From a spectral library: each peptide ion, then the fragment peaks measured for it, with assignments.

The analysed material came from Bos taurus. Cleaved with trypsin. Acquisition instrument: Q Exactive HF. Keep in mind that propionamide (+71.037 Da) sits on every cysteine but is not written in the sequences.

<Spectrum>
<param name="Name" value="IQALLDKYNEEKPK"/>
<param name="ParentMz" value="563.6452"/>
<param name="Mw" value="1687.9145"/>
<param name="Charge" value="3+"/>
<moz>120.081 129.102 130.087 131.118 136.075 147.112 157.133 166.053 172.108 173.128 175.119 182.093 185.128 189.086 199.180 200.103 208.096 212.966 214.154 225.099 225.123 226.120 226.154 227.176 229.118 233.165 237.091 240.134 242.150 244.131 244.165 244.194 258.144 261.159 276.156 296.159 298.212 313.187 342.203 357.213 372.259 413.238 426.272 454.221 463.734 500.285 501.306 509.271 513.941 514.276 518.279 519.948 520.280 536.198 566.780 575.787 576.802 623.327 623.828 630.346 632.333 652.309 664.289 666.286 679.867 680.370 686.384 688.873 704.401 715.383 715.878 724.391 727.341 744.387 770.906 771.399 779.414 779.911 788.424 792.390 818.449 867.397 892.407 907.445 909.433 947.472 1005.476 1020.496 1035.543 1059.507 1076.519 1133.579 1134.564 1150.562 1187.577 1204.610 1263.667 1264.655 1315.641 1316.649</moz>
<height>836 5043 406 4602 1150 1279 1716 255 263 223 490 209 2199 219 453 547 1013 415 438 330 2854 843 2169 234 309 859 228 215 6557 553 7758 309 341 400 231 352 648 2610 235 372 1222 709 250 229 375 1161 855 258 345 606 1468 1387 1792 410 432 1454 312 254 328 585 2942 473 338 228 299 359 253 3174 446 918 923 9999 214 1162 381 392 658 3174 1705 227 328 1655 463 2722 222 396 291 503 1092 218 610 438 313 1295 293 1102 528 380 231 438</height>
<ion>"" "y1-H2O" "y1-NH3" "" "immonium Y" "y1" "internal AL-CO" "" "internal QA-CO" "" "" "" "internal AL" "" "internal LL-CO" "internal QA" "" "" "a2" "" "b2-NH3" "" "y2-H2O" "internal LL" "internal LD" "" "" "internal EK-H2O" "b2" "internal DK" "y2" "" "internal EK" "" "" "b3-NH3" "internal ALL" "b3" "internal LLD" "internal LDK" "y3" "internal ALLD" "b4" "y7²⁺" "" "" "y4" "y8-H2O²⁺" "" "" "y8²⁺" "" "" "internal YNEE" "y9-H2O²⁺" "y9²⁺" "" "y10-H2O²⁺" "y10-NH3²⁺" "y5" "y10²⁺" "" "" "" "y11-H2O²⁺" "y11-NH3²⁺" "" "y11²⁺" "" "y12-H2O²⁺" "y12-NH3²⁺" "y12²⁺" "" "y6" "" "" "y13-H2O²⁺" "y13-NH3²⁺" "y13²⁺" "" "" "" "" "y7" "" "" "" "" "y8" "" "" "" "" "y9" "" "" "y10" "" "" ""</ion>
</Spectrum>
P(correct): 99%

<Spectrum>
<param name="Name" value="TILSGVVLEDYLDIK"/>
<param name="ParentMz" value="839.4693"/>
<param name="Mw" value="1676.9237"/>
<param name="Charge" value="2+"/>
<moz>120.081 129.102 130.086 136.075 143.118 147.112 155.081 156.662 159.113 171.112 173.128 175.118 183.113 183.150 185.165 187.108 187.144 197.128 201.123 211.143 212.102 215.139 217.081 240.133 242.150 244.128 258.145 260.197 303.558 325.187 328.224 329.219 341.180 343.198 346.141 375.224 415.161 433.168 440.249 456.280 491.254 515.699 553.330 554.307 651.369 652.387 686.419 701.360 722.867 749.332 750.417 766.391 818.368 848.395 891.441 895.432 992.860 1003.532 1004.500 1008.523 1027.596 1085.444 1107.586 1187.665 1206.639 1263.662 1264.678 1350.704 1351.705 1401.665 1463.780 1464.786</moz>
<height>3122 2341 519 976 682 1722 788 489 561 1023 1053 1290 537 700 543 523 9999 630 1752 529 665 8124 591 878 609 873 1028 1359 734 1384 862 1300 830 1011 672 1346 786 476 998 565 484 507 991 623 1384 776 1167 1604 1940 911 1849 768 499 673 531 1913 541 719 554 3152 601 532 2658 561 839 1126 1290 1861 2315 579 1113 1391</height>
<ion>"" "y1-H2O" "y1-NH3" "immonium Y" "" "y1" "" "" "" "" "internal LS-CO" "" "internal LS-H2O" "" "" "" "a2" "b2-H2O" "internal LS" "" "" "b2" "" "internal LSG-H2O" "" "internal SGV" "internal LSG" "y2" "" "" "b3" "" "" "internal SGVV" "" "y3" "" "" "" "" "" "" "b6-H2O" "y9²⁺" "y5" "" "" "" "" "" "" "y6" "" "" "" "y7" "" "" "" "y8" "" "" "y9" "" "y10" "y11" "" "y12" "y12 13C" "" "y13" "y13 13C"</ion>
</Spectrum>
P(correct): 99%